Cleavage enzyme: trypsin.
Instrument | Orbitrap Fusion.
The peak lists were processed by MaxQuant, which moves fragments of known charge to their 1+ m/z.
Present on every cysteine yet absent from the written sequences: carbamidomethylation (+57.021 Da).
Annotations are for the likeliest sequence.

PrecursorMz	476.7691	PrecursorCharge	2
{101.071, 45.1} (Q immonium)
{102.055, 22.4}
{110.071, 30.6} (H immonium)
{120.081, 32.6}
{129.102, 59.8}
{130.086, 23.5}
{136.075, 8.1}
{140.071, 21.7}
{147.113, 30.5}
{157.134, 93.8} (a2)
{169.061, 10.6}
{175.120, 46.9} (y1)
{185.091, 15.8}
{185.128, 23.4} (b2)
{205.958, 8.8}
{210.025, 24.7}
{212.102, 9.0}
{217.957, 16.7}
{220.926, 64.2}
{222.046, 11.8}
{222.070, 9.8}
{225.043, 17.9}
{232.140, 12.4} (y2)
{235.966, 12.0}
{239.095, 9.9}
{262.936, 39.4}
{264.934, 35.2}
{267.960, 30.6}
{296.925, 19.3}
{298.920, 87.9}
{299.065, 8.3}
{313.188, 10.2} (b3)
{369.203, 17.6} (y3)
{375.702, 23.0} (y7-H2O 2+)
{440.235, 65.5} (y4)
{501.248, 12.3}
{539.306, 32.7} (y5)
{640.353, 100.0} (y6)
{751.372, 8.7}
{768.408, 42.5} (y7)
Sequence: ALQTVAHGR - 99%
Molecular formula: C40H69N15O12
Theoretical neutral mass: 951.5250 Da
Precursor mass error: -1.4 ppm
Share of listed intensity explained: 45%
Backbone bonds with an ion: 7 of 8
Residues whose order the peaks leave open: A1-L2